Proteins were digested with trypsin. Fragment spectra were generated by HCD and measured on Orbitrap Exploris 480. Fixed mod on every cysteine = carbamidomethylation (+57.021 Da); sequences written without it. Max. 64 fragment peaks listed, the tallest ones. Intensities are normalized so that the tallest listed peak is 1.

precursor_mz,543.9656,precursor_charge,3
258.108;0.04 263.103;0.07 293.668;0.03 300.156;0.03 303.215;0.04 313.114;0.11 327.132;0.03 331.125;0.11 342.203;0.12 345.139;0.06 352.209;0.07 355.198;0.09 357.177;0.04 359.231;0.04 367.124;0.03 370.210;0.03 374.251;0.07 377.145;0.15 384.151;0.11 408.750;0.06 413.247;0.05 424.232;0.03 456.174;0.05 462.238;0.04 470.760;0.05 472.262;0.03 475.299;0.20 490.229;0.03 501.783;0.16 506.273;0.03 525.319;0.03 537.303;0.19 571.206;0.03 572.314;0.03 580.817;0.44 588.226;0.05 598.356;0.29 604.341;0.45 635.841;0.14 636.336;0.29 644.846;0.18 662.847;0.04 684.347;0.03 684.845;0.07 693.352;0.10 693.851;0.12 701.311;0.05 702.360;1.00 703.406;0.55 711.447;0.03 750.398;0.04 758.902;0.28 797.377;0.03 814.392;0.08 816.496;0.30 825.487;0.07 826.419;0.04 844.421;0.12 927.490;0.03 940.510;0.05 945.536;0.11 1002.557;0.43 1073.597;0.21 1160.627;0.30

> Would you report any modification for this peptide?
Nope.

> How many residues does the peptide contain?
Number of residues: 15.

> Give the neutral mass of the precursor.
The calculation (m/z − 1.00728) × 3 returns 1628.875 Da.

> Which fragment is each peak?
y2 +KR (303.215), y3 +A (374.251), y4 +T (475.299), y5 +E (604.341), y6 +V (703.406), y6^2 (352.209), y7 +I (816.496), y7^2 (408.750), y8 +E (945.536), y9 +G (1002.557), y9^2 (501.783), y10 +A (1073.597), y10^2 (537.303), y11 +S (1160.627), y11^2 (580.817), y12^2 +Q (644.846), y13^2 +D (702.360), y14^2 +L (758.902), y14^3 (506.273), b3 +LLD (342.203), b8 (814.392), y5-H2O^2 (293.668), y12-H2O^2 (635.841), y12-NH3^2 (636.336), y13-H2O^2 (693.352), y13-NH3^2 (693.851), int(AGE) (258.108), int(GEI) (300.156), int(DQS-H2O) (313.114), int(DQS) (331.125), int(SAGE) (345.139), int(LDQ) (357.177)

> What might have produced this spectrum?
LLDQSAGEIVETAKR, probability 99%